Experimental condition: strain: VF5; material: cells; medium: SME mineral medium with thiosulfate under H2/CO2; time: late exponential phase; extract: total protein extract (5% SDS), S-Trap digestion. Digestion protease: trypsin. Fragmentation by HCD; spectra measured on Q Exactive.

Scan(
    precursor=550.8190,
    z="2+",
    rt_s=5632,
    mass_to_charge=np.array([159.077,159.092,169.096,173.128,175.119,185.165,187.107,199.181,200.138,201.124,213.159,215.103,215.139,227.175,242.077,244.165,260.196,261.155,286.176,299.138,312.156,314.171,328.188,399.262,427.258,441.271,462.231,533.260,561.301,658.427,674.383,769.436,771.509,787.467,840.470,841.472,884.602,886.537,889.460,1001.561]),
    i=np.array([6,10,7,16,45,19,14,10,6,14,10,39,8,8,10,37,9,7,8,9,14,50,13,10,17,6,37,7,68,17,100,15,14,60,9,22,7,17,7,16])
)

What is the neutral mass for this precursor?
The expression (m/z − 1.00728) × 2 evaluates to 1099.623 Da.

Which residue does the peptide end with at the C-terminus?
R, arginine.

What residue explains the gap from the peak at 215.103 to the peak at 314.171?
The peaks are 99.068 apart, matching valine (V) with residue mass 99.068.

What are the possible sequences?
VDVILVTADR (confidence 99%)

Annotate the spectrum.
173.128 (VT-CO internal) | 175.119 (y1) | 185.165 (VI-CO internal) | 187.107 (a2) | 199.181 (IL-CO internal) | 201.124 (VT internal) | 213.159 (VI internal) | 215.103 (b2) | 227.175 (IL internal) | 286.176 (a3) | 314.171 (b3) | 328.188 (DVI internal) | 399.262 (a4) | 427.258 (b4) | 441.271 (DVIL internal) | 462.231 (y4) | 561.301 (y5) | 674.383 (y6) | 787.467 (y7) | 886.537 (y8) | 1001.561 (y9)

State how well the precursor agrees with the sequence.
theoretical_mz=550.8191; error=-0.3 ppm.

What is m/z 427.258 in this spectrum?
The signal at m/z 427.258 is annotated b4: the first 4 residues (VDVI), charge 1+.

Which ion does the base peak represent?
What appears at m/z 674.383 is y6, namely the last 6 residues (LVTADR), charge 1+.

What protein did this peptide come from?
ATP synthase gamma chain (atpG, O67829), residues 78 to 87.